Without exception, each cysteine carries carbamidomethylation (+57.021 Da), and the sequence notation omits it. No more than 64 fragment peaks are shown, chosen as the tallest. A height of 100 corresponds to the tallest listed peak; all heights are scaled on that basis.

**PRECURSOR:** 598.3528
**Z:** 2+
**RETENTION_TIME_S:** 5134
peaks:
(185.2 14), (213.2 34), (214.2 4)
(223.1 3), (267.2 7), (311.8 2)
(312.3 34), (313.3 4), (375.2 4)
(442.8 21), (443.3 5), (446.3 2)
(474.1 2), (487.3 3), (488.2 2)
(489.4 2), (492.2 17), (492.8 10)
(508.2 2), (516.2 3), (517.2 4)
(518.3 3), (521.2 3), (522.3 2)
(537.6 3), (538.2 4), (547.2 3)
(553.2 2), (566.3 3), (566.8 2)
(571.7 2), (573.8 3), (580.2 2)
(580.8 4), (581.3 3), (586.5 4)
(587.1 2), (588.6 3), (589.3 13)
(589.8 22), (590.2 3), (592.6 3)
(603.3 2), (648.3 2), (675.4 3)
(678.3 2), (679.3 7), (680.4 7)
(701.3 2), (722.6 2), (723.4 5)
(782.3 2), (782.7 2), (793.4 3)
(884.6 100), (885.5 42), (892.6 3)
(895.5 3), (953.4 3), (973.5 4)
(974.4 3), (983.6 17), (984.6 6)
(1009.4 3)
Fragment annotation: 185.2: a2; 213.2: b2; 312.3: b3; 375.2: y3; 442.8: y8^2+; 492.2: y9^2+; 589.3: precursor-H2O^2+; 603.3: y5; 722.6: b7; 884.6: y8; 885.5: y8 13C; 892.6: b9; 983.6: y9; 984.6: y9 13C
Best candidate: LVVPLAEVAER - confident
Modifications: none
Molecular formula: C54H94N14O16
Error: -5.2 ppm
Matched intensity: 63%
Precursor neutral mass: 1194.691 Da

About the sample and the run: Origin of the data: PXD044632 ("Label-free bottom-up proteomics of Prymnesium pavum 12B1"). The biological source of the sample is Prymnesium parvum. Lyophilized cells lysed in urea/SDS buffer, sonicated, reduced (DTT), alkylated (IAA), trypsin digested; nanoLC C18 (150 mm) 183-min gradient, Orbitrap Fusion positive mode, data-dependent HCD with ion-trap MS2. The sample: strain: 12B1; material: lyophilized cell pellet; extract: tryptic peptides (urea/SDS lysate). The enzyme used for digestion was trypsin. Mass spectrometer: Orbitrap Fusion. Fragmentation method: CID. Fragment tolerance: 0.5 m/z.